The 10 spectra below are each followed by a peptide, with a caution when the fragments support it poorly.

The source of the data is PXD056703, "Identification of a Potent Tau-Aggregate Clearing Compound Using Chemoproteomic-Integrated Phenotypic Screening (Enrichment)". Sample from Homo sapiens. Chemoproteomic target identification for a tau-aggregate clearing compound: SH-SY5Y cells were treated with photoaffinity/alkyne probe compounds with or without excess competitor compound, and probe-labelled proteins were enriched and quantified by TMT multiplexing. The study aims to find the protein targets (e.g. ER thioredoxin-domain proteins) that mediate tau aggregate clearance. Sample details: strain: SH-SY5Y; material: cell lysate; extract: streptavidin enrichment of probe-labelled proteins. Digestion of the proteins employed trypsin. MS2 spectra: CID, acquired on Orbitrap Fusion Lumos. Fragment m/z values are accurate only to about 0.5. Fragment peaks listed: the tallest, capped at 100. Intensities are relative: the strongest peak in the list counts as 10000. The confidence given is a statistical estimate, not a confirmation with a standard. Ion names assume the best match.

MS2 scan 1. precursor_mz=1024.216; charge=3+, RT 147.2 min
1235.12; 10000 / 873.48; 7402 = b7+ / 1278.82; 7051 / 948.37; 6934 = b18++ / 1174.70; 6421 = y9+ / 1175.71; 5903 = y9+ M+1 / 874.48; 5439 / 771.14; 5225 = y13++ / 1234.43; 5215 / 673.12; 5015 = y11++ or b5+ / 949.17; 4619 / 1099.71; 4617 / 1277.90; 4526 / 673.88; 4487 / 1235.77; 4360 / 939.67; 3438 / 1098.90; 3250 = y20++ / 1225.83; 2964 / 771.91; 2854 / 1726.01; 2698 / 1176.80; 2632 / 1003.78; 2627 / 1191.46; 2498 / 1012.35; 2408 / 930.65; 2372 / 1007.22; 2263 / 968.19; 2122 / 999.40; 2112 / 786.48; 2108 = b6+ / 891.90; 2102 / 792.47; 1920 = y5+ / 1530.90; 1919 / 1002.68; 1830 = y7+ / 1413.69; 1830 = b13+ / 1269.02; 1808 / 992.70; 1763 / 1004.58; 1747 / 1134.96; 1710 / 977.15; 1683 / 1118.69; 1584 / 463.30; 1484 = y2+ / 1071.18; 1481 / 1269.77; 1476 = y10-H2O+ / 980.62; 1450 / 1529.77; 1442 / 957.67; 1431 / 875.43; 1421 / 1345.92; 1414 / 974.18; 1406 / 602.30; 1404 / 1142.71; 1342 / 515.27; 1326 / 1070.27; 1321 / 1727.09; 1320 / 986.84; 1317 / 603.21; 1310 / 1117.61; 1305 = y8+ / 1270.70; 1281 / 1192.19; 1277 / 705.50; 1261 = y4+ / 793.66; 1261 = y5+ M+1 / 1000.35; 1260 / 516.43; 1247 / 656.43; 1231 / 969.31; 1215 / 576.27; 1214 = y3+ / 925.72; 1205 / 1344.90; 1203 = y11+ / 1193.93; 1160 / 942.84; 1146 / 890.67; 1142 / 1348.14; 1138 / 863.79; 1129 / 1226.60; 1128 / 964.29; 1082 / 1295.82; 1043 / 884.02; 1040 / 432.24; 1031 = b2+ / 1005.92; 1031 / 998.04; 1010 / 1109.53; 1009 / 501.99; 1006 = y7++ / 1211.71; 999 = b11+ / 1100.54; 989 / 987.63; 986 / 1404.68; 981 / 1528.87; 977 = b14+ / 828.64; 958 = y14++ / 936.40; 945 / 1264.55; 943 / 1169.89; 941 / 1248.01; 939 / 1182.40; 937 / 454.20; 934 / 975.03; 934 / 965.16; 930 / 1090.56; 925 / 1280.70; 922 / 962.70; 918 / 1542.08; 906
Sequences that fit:
- [TMT6plex]-AMPSGLSPGALDSDPVGLGDPLSEISK[TMT6plex] isolated at M+2, 99%
Modifications: a TMT 6/10/11-plex tag on the N-terminus and a TMT 6/10/11-plex tag on K27 | Molecular formula: C128[13C]8H224N30[15N]2O45S | Protein: Puratrophin-1 (PLEKHG4, Q58EX7) | Observed mass: 3069.626 Da (M+2 peak)

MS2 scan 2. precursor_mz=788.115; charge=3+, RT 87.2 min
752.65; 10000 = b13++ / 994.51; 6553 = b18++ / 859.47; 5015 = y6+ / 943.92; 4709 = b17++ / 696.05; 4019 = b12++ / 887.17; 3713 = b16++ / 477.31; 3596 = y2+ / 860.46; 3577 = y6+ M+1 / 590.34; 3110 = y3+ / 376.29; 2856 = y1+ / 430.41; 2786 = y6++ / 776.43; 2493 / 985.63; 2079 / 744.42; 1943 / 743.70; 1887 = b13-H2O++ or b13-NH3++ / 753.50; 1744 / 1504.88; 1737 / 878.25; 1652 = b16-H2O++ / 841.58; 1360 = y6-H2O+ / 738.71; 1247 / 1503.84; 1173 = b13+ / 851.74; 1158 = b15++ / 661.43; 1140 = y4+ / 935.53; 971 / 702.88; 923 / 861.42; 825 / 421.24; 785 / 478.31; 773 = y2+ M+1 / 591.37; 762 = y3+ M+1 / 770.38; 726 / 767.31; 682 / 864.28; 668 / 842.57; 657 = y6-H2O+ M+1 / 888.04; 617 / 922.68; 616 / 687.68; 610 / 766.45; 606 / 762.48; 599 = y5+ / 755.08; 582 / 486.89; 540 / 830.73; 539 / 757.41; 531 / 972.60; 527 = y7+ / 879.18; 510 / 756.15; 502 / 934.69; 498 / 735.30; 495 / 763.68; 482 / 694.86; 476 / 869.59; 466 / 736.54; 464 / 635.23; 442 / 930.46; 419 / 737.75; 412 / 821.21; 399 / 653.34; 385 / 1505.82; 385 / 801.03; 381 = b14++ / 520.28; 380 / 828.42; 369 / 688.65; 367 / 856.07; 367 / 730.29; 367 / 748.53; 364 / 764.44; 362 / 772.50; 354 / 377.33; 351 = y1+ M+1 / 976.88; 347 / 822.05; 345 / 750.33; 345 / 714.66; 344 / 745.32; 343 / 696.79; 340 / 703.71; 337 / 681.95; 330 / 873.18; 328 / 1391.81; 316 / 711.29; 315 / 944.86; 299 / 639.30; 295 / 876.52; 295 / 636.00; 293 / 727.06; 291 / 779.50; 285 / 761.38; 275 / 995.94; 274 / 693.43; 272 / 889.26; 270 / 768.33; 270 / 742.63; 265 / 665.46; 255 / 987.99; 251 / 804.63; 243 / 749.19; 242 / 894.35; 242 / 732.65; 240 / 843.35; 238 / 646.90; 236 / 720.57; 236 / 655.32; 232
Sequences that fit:
- LVSNNILHNQQELPTALTK[TMT6plex], 99%
Modifications: a TMT 6/10/11-plex tag on K19 | Molecular formula: C101[13C]4H177N28[15N]O32 | Protein: Reticulon-4 (RTN4, Q9NQC3) | Observed mass: 2361.323 Da

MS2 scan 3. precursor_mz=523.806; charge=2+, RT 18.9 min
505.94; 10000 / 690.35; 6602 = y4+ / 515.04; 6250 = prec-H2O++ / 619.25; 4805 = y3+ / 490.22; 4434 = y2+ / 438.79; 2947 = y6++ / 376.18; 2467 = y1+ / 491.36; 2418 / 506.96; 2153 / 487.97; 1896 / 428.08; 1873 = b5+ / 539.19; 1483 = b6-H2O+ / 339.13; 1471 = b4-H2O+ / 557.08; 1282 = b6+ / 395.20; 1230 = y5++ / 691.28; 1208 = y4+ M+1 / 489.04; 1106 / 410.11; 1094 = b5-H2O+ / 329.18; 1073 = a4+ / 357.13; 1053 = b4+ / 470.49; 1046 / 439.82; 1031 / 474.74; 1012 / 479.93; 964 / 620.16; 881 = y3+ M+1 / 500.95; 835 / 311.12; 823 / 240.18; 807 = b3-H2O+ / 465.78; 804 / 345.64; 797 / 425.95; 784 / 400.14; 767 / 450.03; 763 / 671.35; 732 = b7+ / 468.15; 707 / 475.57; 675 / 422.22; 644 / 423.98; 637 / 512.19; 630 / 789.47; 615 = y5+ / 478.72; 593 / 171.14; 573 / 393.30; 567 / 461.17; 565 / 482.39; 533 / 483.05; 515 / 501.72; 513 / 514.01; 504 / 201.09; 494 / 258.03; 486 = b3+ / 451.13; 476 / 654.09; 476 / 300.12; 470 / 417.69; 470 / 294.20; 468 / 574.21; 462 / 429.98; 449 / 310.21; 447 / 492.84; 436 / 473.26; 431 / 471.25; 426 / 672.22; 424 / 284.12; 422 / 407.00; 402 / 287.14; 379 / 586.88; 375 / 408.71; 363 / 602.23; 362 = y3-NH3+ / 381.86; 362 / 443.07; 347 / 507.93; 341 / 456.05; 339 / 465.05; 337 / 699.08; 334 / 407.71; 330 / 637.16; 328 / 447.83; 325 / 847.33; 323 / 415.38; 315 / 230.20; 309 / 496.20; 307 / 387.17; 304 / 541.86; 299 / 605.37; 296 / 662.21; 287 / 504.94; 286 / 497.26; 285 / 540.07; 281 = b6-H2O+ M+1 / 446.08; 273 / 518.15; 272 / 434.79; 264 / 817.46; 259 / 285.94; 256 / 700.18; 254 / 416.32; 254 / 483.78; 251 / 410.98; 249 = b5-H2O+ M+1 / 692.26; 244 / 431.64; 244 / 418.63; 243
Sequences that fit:
- VASVAENK[TMT6plex], 99%
Modifications: a TMT 6/10/11-plex tag on K8 | Molecular formula: C42[13C]4H80N11[15N]O15 | Protein: Nuclear pore complex protein Nup93 (NUP93, Q8N1F7) | Observed mass: 1045.597 Da

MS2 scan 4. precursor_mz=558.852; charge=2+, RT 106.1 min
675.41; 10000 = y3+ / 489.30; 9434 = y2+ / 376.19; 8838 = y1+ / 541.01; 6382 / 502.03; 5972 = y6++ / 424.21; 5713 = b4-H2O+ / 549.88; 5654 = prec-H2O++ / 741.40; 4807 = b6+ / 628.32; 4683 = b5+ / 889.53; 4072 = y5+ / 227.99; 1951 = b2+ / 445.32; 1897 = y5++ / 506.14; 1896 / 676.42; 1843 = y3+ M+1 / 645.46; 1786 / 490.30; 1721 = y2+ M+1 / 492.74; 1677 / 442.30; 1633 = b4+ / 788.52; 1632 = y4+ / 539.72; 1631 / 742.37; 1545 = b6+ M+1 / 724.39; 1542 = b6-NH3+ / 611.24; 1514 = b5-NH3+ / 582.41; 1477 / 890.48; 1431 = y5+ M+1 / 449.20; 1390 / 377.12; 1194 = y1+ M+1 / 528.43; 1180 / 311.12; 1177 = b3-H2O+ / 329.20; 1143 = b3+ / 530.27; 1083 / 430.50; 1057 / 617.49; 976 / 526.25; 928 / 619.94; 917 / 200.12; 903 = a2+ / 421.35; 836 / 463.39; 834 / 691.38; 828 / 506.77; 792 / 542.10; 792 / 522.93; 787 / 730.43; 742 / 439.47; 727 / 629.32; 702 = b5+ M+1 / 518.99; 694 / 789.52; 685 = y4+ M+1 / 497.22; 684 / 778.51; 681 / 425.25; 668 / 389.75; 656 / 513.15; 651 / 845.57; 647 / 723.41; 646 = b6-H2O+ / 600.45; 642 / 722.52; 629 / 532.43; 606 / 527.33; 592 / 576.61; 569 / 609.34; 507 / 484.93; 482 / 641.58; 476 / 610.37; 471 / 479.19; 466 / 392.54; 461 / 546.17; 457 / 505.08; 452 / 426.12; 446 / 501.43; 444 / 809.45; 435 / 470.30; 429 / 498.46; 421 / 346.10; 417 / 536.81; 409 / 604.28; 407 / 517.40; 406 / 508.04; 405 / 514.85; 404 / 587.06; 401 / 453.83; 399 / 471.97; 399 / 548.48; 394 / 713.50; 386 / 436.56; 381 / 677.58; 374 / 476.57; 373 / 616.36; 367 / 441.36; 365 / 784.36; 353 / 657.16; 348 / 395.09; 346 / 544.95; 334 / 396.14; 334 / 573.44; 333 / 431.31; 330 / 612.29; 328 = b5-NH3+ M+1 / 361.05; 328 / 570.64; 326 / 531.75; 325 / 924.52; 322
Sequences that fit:
- NITLWLK[TMT6plex], 99%
Modifications: a TMT 6/10/11-plex tag on K7 | Molecular formula: C51[13C]4H90N11[15N]O12 | Protein: Crooked neck-like protein 1 (CRNKL1, Q9BZJ0) | Observed mass: 1115.689 Da

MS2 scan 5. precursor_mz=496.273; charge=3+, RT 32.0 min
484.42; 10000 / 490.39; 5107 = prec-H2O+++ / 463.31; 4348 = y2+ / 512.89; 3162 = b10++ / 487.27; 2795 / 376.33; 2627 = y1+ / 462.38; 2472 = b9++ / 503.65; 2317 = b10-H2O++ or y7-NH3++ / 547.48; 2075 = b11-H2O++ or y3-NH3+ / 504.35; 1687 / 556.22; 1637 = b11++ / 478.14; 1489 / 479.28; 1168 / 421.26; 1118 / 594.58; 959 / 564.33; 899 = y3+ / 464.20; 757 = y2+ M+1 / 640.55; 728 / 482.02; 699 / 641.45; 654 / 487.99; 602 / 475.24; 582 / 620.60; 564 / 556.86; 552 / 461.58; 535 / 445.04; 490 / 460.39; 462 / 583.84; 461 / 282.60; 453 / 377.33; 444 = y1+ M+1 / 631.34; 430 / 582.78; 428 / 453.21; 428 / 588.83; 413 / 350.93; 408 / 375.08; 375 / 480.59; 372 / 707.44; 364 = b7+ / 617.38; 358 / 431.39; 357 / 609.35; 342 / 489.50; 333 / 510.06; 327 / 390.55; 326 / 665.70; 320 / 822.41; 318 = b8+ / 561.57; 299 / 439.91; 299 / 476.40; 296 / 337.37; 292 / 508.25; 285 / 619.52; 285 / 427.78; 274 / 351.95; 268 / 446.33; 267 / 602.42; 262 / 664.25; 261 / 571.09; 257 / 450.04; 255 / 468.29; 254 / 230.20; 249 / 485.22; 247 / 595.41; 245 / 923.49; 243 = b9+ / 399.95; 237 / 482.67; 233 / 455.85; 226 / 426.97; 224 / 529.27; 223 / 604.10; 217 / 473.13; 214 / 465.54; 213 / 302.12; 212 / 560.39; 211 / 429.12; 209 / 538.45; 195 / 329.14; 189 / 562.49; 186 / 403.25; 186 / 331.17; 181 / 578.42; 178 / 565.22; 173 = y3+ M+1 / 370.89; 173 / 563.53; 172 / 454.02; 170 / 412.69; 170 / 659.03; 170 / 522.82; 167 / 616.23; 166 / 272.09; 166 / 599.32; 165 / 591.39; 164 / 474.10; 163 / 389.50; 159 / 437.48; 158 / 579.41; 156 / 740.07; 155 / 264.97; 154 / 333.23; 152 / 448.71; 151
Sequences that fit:
- RGPPGLEDTTSK[TMT6plex], 99%
Modifications: a TMT 6/10/11-plex tag on K12 | Molecular formula: C60[13C]4H108N17[15N]O22 | Protein: Ubiquitin carboxyl-terminal hydrolase 19 (USP19, O94966) | Observed mass: 1485.797 Da

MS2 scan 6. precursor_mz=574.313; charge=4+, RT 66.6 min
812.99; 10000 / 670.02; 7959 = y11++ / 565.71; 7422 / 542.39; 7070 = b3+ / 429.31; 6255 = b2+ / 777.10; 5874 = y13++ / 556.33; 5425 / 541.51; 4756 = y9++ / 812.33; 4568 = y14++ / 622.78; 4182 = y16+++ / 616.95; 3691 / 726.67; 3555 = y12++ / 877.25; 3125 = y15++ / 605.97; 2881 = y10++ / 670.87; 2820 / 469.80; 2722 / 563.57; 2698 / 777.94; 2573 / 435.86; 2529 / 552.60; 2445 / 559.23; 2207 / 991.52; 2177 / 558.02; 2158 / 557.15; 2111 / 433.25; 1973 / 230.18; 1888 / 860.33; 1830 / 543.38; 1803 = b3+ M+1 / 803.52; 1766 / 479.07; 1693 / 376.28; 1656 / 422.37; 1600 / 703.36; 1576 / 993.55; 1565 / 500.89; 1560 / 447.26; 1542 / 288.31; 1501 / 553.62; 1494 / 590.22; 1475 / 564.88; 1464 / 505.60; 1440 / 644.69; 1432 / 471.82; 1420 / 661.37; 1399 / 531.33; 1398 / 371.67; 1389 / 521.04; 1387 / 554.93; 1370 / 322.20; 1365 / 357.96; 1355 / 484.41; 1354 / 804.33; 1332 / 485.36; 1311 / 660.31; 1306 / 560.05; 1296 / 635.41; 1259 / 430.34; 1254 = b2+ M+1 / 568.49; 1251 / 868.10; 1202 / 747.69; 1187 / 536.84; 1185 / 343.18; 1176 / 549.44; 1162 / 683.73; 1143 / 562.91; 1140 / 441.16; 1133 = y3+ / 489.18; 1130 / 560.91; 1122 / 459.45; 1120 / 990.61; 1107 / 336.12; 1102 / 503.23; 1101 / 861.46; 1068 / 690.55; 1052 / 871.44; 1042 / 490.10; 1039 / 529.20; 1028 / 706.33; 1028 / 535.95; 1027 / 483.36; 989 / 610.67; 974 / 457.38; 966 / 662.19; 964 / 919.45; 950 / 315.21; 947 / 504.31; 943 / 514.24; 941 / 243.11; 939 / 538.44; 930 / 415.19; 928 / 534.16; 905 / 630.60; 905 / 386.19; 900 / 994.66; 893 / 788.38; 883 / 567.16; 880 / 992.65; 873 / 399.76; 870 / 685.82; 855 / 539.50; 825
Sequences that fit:
- AK[TMT6plex]LEATLQEEAAIQQEHR, 70%
Observed mass: 2293.223 Da

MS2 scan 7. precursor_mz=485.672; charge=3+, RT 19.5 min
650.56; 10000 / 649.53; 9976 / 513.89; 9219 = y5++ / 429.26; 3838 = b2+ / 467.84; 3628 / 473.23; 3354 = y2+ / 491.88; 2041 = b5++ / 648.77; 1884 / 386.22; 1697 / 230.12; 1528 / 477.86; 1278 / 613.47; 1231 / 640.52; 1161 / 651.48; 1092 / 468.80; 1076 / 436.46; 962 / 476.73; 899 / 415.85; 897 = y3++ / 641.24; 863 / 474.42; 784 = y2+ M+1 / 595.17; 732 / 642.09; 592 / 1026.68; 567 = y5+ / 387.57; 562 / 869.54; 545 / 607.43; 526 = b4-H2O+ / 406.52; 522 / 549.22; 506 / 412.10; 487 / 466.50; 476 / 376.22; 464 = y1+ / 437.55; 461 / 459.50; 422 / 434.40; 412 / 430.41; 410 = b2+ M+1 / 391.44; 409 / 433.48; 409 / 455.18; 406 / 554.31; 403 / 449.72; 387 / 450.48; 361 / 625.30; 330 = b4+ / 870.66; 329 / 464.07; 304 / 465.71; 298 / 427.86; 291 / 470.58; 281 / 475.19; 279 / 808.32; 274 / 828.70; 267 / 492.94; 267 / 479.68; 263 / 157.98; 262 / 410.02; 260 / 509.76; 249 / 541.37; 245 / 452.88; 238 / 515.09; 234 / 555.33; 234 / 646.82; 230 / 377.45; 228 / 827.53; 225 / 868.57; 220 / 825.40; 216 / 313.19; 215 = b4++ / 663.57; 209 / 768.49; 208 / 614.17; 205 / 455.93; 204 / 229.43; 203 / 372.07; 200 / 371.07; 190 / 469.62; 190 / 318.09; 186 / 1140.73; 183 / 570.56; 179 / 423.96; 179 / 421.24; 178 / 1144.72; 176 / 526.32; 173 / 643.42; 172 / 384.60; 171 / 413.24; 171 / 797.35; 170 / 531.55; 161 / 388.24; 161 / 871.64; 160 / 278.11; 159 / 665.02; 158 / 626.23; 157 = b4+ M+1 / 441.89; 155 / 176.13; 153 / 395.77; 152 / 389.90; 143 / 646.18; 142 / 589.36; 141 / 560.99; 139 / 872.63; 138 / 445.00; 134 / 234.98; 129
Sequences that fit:
- AK[TMT6plex]PVK[TMT6plex]PK[TMT6plex], 95%
Modifications: a TMT 6/10/11-plex tag on K2, a TMT 6/10/11-plex tag on K5 and a TMT 6/10/11-plex tag on K7 | Molecular formula: C60[13C]12H126N13[15N]3O14 | Protein: Histone H1.0 (H1-0, P07305) | Observed mass: 1453.994 Da

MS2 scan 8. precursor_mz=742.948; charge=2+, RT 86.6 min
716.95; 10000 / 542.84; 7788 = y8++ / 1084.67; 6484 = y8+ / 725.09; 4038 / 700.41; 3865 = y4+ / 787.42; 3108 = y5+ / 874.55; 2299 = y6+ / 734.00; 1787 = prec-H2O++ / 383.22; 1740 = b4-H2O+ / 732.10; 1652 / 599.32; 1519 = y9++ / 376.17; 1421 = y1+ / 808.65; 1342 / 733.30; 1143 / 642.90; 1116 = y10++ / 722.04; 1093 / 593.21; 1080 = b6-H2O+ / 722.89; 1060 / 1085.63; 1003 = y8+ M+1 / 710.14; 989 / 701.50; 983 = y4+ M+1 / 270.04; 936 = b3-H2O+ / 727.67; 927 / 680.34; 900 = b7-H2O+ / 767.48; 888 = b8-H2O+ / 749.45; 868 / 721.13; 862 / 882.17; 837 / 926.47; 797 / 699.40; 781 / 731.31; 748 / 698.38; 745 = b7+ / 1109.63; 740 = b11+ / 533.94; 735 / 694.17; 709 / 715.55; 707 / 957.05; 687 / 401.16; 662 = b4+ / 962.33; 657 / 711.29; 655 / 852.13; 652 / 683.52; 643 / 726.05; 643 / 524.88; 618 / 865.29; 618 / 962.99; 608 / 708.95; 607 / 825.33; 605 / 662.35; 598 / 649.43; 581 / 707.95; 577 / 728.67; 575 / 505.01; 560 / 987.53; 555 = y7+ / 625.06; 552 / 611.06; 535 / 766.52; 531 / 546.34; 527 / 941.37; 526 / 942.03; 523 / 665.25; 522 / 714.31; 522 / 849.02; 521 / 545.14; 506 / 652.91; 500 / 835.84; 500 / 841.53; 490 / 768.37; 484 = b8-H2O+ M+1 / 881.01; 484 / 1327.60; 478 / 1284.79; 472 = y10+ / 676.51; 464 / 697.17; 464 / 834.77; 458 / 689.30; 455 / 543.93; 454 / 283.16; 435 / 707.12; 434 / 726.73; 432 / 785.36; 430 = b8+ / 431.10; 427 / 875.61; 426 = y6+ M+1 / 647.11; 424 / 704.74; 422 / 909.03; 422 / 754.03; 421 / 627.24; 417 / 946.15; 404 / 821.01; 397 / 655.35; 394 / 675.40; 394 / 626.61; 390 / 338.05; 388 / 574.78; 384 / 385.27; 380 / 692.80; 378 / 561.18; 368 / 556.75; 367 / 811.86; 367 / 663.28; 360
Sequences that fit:
- TVSLPLSSPNIK[TMT6plex], 99%
Modifications: a TMT 6/10/11-plex tag on K12 | Molecular formula: C64[13C]4H118N15[15N]O20 | Protein: Ankyrin repeat and KH domain-containing protein 1 (ANKHD1, Q8IWZ3) | Observed mass: 1483.881 Da

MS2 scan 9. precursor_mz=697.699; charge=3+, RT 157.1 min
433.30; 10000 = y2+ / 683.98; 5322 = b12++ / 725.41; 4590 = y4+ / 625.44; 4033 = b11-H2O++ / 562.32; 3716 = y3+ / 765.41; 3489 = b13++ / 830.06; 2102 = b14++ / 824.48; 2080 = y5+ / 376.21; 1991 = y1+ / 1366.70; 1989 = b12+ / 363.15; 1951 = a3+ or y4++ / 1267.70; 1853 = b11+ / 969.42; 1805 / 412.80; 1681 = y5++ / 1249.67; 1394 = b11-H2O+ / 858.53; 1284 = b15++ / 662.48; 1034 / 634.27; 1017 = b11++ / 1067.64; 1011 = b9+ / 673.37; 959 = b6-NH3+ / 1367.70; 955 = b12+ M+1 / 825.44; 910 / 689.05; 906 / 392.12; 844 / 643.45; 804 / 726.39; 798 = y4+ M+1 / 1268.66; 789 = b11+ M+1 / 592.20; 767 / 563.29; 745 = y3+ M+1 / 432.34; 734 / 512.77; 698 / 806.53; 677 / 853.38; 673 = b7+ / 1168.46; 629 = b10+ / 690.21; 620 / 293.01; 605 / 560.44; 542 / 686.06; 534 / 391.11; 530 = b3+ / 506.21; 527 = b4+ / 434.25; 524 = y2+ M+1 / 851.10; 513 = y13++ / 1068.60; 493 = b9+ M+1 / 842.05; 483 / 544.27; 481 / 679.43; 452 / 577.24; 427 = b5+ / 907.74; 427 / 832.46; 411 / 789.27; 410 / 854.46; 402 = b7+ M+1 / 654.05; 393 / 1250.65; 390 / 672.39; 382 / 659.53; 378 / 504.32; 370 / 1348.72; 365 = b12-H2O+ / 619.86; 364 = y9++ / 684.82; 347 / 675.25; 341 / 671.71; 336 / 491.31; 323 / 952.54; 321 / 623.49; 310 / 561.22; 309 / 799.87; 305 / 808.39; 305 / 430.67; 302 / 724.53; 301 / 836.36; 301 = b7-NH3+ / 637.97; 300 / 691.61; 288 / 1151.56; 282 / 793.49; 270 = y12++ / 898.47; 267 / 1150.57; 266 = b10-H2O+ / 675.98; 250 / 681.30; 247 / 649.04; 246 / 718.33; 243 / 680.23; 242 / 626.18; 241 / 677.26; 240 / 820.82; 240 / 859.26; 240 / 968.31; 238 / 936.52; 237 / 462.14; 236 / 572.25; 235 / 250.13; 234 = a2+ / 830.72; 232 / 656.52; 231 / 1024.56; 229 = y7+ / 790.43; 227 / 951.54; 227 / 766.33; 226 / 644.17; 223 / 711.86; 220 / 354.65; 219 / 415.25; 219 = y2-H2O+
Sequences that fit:
- NYLDAIYDVTVVYEGK[TMT6plex], 99%
Modifications: a TMT 6/10/11-plex tag on K16 | Molecular formula: C94[13C]4H148N19[15N]O30 | Protein: 1-acyl-sn-glycerol-3-phosphate acyltransferase epsilon (AGPAT5, Q9NUQ2) | Observed mass: 2090.075 Da

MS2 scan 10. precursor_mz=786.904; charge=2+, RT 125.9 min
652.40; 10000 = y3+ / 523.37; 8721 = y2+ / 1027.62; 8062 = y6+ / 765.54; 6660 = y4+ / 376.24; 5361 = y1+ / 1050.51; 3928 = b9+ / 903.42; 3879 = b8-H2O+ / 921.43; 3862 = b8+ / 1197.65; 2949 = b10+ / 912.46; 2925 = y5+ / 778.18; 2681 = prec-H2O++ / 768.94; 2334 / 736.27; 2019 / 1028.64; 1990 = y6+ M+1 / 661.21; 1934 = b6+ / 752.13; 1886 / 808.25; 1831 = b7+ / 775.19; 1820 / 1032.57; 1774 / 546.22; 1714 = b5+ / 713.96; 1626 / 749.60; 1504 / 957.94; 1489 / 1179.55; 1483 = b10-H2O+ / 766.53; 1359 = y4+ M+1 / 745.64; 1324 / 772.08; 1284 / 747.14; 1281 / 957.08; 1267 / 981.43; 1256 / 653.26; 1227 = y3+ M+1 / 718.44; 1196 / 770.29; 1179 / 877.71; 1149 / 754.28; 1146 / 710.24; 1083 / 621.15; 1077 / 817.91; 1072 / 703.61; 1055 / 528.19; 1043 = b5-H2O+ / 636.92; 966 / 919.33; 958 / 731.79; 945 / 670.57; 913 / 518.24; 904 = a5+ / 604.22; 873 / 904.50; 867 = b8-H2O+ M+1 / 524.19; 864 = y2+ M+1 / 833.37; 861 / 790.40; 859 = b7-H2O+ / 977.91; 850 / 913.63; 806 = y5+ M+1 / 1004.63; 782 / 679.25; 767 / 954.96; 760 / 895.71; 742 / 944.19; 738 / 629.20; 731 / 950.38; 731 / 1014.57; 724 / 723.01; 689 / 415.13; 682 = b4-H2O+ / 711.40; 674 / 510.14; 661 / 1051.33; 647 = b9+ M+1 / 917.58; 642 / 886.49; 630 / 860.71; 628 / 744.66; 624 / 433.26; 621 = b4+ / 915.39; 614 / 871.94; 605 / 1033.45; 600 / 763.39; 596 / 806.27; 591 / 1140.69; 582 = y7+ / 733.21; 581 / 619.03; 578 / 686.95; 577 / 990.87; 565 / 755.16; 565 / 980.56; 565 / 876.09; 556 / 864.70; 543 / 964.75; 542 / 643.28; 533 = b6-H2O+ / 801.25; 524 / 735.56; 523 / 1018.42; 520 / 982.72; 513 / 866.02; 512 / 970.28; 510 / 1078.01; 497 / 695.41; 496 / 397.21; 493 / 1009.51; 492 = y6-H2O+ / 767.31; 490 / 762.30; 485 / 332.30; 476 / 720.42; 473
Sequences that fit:
- SEDTIDFLEFK[TMT6plex], 99%
Modifications: a TMT 6/10/11-plex tag on K11 | Molecular formula: C69[13C]4H110N13[15N]O24 | Protein: HEAT repeat-containing protein 6 (HEATR6, Q6AI08) | Observed mass: 1571.793 Da